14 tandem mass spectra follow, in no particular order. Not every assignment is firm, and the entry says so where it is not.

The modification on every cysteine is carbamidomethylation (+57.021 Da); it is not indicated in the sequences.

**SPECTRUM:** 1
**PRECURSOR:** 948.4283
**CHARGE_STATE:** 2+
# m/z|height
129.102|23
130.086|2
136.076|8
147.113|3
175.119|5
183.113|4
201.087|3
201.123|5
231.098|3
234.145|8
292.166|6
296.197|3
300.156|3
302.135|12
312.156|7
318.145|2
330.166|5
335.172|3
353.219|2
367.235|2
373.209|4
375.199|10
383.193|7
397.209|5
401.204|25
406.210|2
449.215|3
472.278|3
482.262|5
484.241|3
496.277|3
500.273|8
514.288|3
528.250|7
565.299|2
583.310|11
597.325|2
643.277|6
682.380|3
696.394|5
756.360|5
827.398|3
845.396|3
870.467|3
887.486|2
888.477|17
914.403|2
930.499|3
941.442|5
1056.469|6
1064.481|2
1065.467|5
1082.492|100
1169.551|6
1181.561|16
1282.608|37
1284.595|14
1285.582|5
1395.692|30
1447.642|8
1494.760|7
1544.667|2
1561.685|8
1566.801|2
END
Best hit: (+42.01)-YKNYDLDNALDMYSK picked at isotope +1
Estimated probability: 0.98
Fragment ions:
- y(1)-18, 129.10
- Imm-Y, 136.08
- y(2), 234.15
- y(13), 1561.69
- y(12), 1447.64
- y(4), 528.25
- y(5), 643.28
- y(10), 1169.55
- y(9), 1056.47
- y(8), 941.44
- y(3), 397.21
- y(6), 756.36
- y(1), 147.11
- y(7), 827.40
- y(14)^2, 845.40
- y(13)-17, 1544.67
- y(1)-17, 130.09

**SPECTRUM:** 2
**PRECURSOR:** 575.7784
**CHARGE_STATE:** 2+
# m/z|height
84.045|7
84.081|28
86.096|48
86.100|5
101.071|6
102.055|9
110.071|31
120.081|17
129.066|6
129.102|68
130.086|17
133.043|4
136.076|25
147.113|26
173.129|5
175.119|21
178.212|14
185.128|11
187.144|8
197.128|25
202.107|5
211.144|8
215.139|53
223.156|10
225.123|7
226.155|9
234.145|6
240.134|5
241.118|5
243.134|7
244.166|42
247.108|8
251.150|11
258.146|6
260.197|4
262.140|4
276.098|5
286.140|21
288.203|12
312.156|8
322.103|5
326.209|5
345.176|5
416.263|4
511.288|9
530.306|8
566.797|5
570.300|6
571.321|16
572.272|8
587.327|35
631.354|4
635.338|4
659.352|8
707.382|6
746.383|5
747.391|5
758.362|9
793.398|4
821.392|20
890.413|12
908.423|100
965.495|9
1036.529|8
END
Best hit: TIN(+0.98)NQEM(+15.99)KR
Estimated probability: 0.98
Fragment ions:
- b(2), 215.14
- Imm-L/I, 86.10
- Imm-K-17, 84.08
- b(2)-18, 197.13
- y(1), 175.12
- y(6), 821.39
- Imm-E, 102.06
- b(5), 572.27
- b(3)-18, 312.16
- a(2), 187.14
- Imm-E-18, 84.05
- Imm-Q, 101.07
- y(5)-18^2, 345.18

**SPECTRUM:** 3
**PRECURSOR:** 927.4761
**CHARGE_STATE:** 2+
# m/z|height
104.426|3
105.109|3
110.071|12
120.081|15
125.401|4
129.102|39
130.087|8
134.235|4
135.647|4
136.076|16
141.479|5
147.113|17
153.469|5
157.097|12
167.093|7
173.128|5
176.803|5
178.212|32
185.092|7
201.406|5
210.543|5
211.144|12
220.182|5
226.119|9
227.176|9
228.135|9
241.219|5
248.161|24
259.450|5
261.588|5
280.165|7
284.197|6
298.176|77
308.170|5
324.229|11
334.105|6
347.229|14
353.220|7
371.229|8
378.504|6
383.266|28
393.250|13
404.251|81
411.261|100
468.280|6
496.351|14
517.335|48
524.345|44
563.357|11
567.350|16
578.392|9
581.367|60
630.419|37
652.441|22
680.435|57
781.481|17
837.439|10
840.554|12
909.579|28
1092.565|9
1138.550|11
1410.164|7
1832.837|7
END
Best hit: not identified

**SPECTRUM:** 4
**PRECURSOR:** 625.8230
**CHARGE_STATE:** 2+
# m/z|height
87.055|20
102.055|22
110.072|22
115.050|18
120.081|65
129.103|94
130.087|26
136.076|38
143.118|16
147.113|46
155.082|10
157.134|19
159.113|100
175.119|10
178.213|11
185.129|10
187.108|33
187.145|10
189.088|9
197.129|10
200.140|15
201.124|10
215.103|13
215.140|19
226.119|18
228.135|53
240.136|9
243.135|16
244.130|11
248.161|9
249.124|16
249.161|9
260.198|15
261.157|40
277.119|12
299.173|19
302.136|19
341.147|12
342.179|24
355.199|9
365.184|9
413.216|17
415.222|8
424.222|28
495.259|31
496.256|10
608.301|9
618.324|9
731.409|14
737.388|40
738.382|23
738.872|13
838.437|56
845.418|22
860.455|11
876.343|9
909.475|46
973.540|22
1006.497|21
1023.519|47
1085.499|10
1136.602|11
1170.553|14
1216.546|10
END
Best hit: (+42.01)-ALNATIEAYNK picked at isotope +1
Estimated probability: 0.80
Competing matches: (+42.01)-ALN(+0.98)ATIEAYNK 0.10
Fragment ions (first sequence):
- y(1)-18, 129.10
- y(7), 838.44
- y(9), 1023.52
- y(1), 147.11
- y(8), 909.48
- y(6), 737.39
- y(2), 261.16
- Imm-Y, 136.08
- y(4), 495.26
- y(3), 424.22
- y(1)-17, 130.09
- y(6) M+1, 738.38
- Imm-E, 102.06
- y(9)-17, 1006.50
- Imm-N, 87.06
- int(LNA), 299.17
- y(10), 1136.60
- y(2)-17, 244.13
- y(4) M+1, 496.26
- int(ATIE), 415.22

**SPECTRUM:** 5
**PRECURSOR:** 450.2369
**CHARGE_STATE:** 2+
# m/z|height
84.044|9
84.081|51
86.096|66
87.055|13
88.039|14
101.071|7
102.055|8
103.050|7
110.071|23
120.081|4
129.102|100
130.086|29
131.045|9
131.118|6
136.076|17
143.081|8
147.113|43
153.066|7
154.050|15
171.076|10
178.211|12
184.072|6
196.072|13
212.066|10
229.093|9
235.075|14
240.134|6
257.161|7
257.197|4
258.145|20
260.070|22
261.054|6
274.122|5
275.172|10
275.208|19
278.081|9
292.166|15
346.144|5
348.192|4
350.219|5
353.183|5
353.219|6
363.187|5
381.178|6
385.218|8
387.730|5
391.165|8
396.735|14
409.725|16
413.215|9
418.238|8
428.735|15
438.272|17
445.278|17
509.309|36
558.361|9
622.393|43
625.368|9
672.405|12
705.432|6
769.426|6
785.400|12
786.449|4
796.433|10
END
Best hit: (+42.01)-SM(+15.99)LAYKK picked at isotope +1
Estimated probability: 0.90
Fragment ions:
- y(1)-18, 129.10
- Imm-L/I, 86.10
- Imm-K-17, 84.08
- y(1), 147.11
- y(5), 622.39
- y(4), 509.31
- y(1)-17, 130.09
- y(2), 275.21
- y(3), 438.27
- Imm-Y, 136.08
- y(6)^2, 385.22
- a(1), 102.06
- y(6)-64, 705.43
- y(6), 769.43
- y(6)-64^2, 353.22
- int(LAY), 348.19
- y(2)-18, 257.20

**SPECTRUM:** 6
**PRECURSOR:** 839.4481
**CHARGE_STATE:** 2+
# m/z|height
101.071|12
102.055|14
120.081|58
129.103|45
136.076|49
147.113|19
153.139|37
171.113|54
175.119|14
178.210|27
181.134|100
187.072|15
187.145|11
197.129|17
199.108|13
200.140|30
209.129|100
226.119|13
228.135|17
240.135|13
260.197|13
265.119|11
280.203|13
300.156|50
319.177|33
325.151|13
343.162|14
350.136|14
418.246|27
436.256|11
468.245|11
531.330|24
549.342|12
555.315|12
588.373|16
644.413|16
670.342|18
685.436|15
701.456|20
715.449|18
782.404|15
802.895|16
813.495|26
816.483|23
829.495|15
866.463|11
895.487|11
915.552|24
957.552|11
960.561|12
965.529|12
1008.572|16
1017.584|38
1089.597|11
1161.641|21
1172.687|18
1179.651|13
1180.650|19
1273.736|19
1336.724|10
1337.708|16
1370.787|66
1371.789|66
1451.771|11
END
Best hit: (+42.01)-KENAYDVLDGTGIIK
Estimated probability: 0.90
Fragment ions:
- b(1), 171.11
- b(2), 300.16
- Imm-Y, 136.08
- y(1)-18, 129.10
- y(9), 915.55
- y(8), 816.48
- y(1), 147.11
- y(6), 588.37
- Imm-E, 102.06
- y(2), 260.20

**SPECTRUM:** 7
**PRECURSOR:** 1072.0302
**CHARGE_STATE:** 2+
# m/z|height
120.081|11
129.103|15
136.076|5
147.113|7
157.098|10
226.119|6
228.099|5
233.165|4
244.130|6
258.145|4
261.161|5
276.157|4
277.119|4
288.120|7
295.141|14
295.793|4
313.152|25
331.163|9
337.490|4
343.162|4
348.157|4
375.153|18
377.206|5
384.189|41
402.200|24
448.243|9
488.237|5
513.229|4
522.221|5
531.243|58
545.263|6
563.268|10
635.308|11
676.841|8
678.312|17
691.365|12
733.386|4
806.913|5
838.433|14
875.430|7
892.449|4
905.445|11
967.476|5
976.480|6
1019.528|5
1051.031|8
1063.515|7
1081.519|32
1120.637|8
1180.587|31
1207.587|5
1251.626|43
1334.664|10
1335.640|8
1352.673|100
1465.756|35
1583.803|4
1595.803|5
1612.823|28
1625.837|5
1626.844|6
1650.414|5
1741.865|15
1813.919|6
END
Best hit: (+42.01)-LSSAEFITAVNEFKDATEK picked at isotope +1
Estimated probability: 0.90
Fragment ions:
- y(12), 1352.67
- y(11), 1251.63
- y(13), 1465.76
- y(9), 1081.52
- y(10), 1180.59
- y(14), 1612.82
- int(SSAE), 375.15
- y(15), 1741.87
- y(1)-18, 129.10
- y(7), 838.43
- y(6), 691.37
- Imm-F, 120.08
- y(12)-18, 1334.66
- y(5), 563.27
- y(4), 448.24
- y(12)^2, 676.84
- y(12)-17, 1335.64
- y(9)-18, 1063.52
- int(SAE), 288.12
- y(1), 147.11
- int(KD), 244.13
- y(5)-18, 545.26
- y(14)^2, 806.91
- y(8), 967.48
- y(14)-17, 1595.80
- y(3), 377.21
- int(FI), 261.16
- y(2)-18, 258.15
- y(13)^2, 733.39
- int(AEF), 348.16
- int(VNE), 343.16
- int(FI-28), 233.17
- int(EF), 277.12
- y(2), 276.16

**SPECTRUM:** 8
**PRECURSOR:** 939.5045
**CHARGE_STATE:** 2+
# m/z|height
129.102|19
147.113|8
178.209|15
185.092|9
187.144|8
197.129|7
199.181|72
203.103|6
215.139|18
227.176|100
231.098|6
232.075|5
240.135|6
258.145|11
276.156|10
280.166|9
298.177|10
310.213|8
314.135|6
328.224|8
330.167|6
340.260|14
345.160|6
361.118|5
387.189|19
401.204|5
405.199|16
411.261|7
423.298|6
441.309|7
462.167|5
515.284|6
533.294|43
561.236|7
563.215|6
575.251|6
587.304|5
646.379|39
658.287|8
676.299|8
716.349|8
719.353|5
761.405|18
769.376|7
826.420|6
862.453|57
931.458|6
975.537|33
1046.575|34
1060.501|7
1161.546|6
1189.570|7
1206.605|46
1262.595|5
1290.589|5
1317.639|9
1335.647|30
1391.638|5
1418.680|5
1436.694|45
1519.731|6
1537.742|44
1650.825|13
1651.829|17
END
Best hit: LLLTTECAITDIKEEK picked at isotope +1
Estimated probability: 0.99
Fragment ions:
- b(2), 227.18
- a(2), 199.18
- y(7), 862.45
- y(10), 1206.61
- y(12), 1436.69
- y(13), 1537.74
- y(4), 533.29
- y(5), 646.38
- y(9), 1046.58
- y(8), 975.54
- y(11), 1335.65
- y(3)-18, 387.19
- y(1)-18, 129.10
- y(6), 761.41
- int(LT), 215.14
- y(14) M+1, 1651.83
- y(3), 405.20
- b(3), 340.26
- y(14), 1650.83
- y(2)-18, 258.15
- y(2), 276.16
- int(TT-18), 185.09
- y(11)-18, 1317.64
- int(LLT), 328.22
- int(LLT-18), 310.21
- y(1), 147.11
- int(LT-28), 187.14
- int(LT-18), 197.13
- y(10)-17, 1189.57
- y(13)^2, 769.38
- b(4), 441.31
- int(ITD), 330.17
- b(4)-18, 423.30
- int(TT), 203.10
- y(13)-18, 1519.73
- int(TE), 231.10
- y(4)-18, 515.28
- int(CAI), 345.16
- int(CA), 232.08
- int(ECA), 361.12
- int(TECA), 462.17
- int(AITD), 401.20
- y(12)-18, 1418.68

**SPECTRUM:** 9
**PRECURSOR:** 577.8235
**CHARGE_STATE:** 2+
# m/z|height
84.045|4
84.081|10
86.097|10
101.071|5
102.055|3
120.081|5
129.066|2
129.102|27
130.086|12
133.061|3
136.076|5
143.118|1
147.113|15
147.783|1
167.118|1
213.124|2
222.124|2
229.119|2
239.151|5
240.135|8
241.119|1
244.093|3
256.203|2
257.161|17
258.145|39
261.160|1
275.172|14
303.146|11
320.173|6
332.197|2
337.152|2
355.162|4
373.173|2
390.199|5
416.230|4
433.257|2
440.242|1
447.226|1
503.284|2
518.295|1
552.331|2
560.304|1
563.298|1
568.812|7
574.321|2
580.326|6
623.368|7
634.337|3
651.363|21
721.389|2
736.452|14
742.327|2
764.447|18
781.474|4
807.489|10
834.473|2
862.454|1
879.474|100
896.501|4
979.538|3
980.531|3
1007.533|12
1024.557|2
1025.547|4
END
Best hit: (-18.01)-EKILN(+0.98)AIDQK
Estimated probability: 0.90
Competing matches: (-18.01)-EKILNAIDQK picked at isotope +1 0.10
Fragment ions (first sequence):
- y(2)-17, 258.15
- y(1)-18, 129.10
- y(2)-18, 257.16
- y(1), 147.11
- y(2), 275.17
- y(1)-17, 130.09
- Imm-L/I, 86.10
- Imm-K-17, 84.08
- b(2), 240.14
- y(3), 390.20
- Imm-Q, 101.07
- a(1), 84.05
- Imm-E, 102.06
- y(3)-17, 373.17
- y(5), 574.32
- y(4), 503.28
- b(2)-18, 222.12

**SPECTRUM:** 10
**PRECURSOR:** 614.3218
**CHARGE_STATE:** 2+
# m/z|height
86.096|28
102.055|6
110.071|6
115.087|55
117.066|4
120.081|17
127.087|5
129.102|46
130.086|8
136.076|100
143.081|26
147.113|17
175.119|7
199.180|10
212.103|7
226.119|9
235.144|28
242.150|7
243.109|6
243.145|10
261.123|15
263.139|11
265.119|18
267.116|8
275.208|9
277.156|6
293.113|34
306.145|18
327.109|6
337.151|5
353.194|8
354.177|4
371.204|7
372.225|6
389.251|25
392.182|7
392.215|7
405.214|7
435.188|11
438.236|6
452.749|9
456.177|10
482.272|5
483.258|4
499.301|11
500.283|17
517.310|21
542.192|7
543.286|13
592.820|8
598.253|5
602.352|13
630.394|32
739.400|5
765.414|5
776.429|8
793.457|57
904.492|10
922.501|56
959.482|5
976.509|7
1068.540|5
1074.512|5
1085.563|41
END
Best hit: (+42.01)-VYEYIQNKK picked at isotope +1
Estimated probability: 0.90
Fragment ions:
- Imm-Y, 136.08
- y(6), 793.46
- y(7), 922.50
- y(1)-18, 129.10
- y(8), 1085.56
- int(YE), 293.11
- y(5), 630.39
- Imm-L/I, 86.10
- y(3), 389.25
- y(4), 517.31
- int(YE-28), 265.12
- y(1), 147.11
- y(4)-17, 500.28
- y(8)^2, 543.29
- y(4)-18, 499.30
- int(NK), 243.15
- int(YEY), 456.18
- y(7)-18, 904.49
- y(7)-18^2, 452.75
- y(2), 275.21
- y(1)-17, 130.09
- y(6)-17, 776.43
- int(IQ), 242.15
- int(QNK), 371.20
- int(YIQ), 405.21
- y(3)-17, 372.23
- int(QN), 243.11
- Imm-E, 102.06
- a(2), 277.16
- y(8)-17, 1068.54

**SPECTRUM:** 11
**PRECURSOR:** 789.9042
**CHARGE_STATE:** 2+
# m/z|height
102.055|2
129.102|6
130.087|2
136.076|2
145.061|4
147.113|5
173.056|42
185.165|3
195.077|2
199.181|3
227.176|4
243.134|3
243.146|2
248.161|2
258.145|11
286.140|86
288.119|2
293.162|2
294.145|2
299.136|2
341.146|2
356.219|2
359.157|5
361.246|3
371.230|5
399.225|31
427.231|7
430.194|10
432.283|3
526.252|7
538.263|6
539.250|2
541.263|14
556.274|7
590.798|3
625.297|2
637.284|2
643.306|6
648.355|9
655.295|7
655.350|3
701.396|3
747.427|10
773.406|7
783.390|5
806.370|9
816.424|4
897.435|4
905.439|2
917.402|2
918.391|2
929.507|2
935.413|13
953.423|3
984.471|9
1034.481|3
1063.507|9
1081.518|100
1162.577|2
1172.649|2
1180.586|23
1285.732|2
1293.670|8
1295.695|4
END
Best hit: (+42.01)-EIIVPSNKESYEK picked at isotope +1
Estimated probability: 0.99
Fragment ions:
- y(9), 1081.52
- y(10), 1180.59
- y(9)^2, 541.26
- y(2)-18, 258.15
- y(8), 984.47
- y(9)-18, 1063.51
- y(11), 1293.67
- int(PSNKE), 556.27
- y(4), 526.25
- y(5), 655.30
- int(PSNK), 427.23
- y(1)-18, 129.10
- int(PSNKES), 643.31
- y(6), 783.39
- y(1), 147.11
- y(7), 897.44
- y(10)^2, 590.80
- int(PSN), 299.14
- Imm-E, 102.06
- y(5)-18, 637.28
- y(1)-17, 130.09
- y(10)-18, 1162.58
- Imm-Y, 136.08

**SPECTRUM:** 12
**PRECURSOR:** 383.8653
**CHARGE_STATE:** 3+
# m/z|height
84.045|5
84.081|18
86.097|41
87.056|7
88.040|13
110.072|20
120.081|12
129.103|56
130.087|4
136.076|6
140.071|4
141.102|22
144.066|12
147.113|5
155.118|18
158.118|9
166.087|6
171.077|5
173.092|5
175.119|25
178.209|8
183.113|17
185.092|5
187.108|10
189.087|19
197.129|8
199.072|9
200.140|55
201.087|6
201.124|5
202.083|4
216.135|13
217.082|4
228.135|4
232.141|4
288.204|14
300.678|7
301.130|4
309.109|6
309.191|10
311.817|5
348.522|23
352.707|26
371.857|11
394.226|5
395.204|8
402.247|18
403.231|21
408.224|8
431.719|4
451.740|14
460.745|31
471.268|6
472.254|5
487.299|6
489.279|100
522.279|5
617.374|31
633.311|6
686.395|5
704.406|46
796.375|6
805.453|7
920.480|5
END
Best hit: no confident match

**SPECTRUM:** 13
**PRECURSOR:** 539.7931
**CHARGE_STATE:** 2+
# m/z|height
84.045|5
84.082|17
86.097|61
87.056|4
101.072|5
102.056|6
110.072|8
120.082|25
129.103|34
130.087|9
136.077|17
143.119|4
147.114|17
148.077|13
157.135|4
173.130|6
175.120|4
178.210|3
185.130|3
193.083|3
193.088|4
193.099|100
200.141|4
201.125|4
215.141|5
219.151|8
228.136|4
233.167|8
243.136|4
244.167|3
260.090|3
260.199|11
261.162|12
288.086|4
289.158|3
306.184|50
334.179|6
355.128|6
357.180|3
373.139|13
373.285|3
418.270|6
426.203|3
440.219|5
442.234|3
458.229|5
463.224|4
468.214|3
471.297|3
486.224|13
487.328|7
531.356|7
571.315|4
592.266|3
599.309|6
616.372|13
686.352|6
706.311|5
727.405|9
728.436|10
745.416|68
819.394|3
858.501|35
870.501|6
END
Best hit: VFSN(+0.98)EQLIK
Estimated probability: 0.85
Competing matches: VFSEN(+0.98)QLIK 0.05; VFSNEQ(+0.98)LIK 0.05
Fragment ions (first sequence):
- y(6), 745.42
- Imm-L/I, 86.10
- a(3), 306.18
- y(1)-18, 129.10
- Imm-F, 120.08
- y(1), 147.11
- Imm-K-17, 84.08
- int(N(+0.98)EQL), 486.22
- int(N(+0.98)EQ), 373.14
- y(2), 260.20
- y(1)-17, 130.09
- y(6)-18, 727.41
- a(2), 219.15
- int(N(+0.98)EQ-18), 355.13
- Imm-E, 102.06
- b(3), 334.18
- Imm-E-18, 84.05
- Imm-Q, 101.07
- b(6), 706.31
- y(3), 373.29
- b(7), 819.39

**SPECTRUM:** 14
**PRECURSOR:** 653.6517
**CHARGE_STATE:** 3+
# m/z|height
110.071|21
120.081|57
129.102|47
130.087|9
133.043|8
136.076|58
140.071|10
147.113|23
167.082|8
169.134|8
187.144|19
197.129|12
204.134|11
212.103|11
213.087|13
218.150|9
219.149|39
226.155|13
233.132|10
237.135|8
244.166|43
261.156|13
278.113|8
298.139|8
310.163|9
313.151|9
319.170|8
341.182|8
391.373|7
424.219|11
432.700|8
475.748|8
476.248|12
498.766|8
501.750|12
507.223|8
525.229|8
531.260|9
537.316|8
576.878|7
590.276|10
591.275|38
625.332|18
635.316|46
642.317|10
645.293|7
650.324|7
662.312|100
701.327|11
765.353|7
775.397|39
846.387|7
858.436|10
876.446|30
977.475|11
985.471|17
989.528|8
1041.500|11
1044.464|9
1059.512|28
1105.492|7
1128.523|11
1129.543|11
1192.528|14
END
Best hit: (+42.01)-M(+15.99)IQM(+15.99)QTYLTIADNTGGK
Estimated probability: 0.90
Fragment ions:
- y(7), 662.31
- Imm-Y, 136.08
- y(1)-18, 129.10
- y(8), 775.40
- y(6), 591.28
- y(9), 876.45
- y(1), 147.11
- y(3), 261.16
- y(5), 476.25
- y(2), 204.13
- y(9)-18, 858.44
- y(1)-17, 130.09
- y(10), 989.53

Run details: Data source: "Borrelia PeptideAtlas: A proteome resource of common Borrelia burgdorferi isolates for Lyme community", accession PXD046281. Species sampled: Borreliella burgdorferi.